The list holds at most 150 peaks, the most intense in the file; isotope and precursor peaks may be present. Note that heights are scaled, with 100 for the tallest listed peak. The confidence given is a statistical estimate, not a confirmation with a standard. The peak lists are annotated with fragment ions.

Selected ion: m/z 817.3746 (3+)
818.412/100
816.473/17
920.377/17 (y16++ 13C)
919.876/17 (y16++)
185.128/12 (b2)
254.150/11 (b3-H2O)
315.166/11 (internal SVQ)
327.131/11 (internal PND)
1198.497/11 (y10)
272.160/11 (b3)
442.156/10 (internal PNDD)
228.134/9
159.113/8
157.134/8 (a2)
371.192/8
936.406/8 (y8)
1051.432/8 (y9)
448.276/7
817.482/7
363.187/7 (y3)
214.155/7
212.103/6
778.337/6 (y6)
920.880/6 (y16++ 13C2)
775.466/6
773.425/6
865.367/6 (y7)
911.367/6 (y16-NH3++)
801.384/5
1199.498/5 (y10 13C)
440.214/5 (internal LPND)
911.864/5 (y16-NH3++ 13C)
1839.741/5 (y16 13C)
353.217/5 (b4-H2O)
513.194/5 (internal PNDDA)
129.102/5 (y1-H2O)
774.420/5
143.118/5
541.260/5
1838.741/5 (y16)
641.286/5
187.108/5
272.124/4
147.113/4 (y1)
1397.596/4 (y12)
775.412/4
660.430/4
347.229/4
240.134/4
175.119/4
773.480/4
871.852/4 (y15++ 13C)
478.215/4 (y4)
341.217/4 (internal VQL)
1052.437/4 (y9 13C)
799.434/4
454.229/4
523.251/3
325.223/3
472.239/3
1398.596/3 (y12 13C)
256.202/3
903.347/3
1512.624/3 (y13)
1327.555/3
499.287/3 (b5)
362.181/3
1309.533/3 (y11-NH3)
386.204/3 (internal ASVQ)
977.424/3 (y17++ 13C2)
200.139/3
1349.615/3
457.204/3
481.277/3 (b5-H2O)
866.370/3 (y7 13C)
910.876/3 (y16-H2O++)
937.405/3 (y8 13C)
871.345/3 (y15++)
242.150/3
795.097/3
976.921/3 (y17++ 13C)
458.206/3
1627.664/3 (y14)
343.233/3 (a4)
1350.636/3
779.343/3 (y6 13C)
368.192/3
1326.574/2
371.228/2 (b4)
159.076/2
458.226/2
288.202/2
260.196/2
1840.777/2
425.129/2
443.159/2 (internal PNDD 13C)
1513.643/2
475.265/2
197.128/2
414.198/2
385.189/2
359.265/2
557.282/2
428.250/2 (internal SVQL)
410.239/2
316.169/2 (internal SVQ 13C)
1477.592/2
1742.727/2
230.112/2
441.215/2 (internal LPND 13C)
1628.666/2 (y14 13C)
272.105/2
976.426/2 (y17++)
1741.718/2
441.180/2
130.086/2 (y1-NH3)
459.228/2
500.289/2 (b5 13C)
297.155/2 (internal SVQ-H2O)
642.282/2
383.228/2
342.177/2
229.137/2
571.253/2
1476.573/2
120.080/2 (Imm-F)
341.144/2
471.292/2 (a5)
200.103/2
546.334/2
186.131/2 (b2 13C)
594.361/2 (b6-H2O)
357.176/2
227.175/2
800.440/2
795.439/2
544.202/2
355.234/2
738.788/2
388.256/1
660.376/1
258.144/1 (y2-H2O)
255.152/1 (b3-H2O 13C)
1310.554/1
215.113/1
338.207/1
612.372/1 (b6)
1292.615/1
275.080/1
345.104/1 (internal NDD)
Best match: IASVQLPNDDAQFDASHYDSEK (confidence 0.99)
PTMs: none
Theoretical neutral mass: 2449.1034 Da
Matched intensity: 45%
Bonds covered: 17 of 21
Protein match: Histone-binding protein RBBP4 (RBBP4, Q09028)
Position in protein: 81-102
Taxon: Homo sapiens
Observed mass: 2449.102 Da
Order not shown by the fragments: I1-A2, A11-Q12, H17-Y18, S20-E21

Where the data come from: Biological source: Homo sapiens. Ions fragmented via HCD.